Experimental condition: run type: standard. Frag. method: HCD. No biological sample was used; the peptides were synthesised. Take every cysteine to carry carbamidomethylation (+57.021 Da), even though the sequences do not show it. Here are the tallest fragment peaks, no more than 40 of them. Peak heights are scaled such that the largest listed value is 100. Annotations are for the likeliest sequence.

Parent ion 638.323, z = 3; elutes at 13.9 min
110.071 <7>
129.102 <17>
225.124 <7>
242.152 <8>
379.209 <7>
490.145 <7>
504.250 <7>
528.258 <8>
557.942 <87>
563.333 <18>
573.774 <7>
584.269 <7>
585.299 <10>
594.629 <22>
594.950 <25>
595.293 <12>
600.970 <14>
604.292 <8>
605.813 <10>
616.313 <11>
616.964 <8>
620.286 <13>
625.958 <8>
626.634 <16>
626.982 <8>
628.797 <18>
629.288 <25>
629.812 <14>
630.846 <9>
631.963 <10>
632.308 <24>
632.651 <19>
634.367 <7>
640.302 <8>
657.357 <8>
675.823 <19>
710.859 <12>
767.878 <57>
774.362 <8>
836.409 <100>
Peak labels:
  563.333 y(5)
  634.367 y(6)
  630.846 y(12)^2
  710.859 y(13)^2
  767.878 y(14)^2
  836.409 y(15)^2
  557.942 y(15)^3
  242.152 b(2)
  379.209 b(3)
  640.302 b(11)^2
  675.823 b(12)^2
  225.124 b(2)-17
  632.651 prec-17^3
  110.071 imm H
Candidate: IQHNCSRQGPTAPPPPR [fairly high]
Modified residues: only the fixed ones | Theoretical neutral mass: 1911.9486 Da | Explained intensity: 53% | Order not shown by the fragments: I1-Q2, S6-T11, P13-R17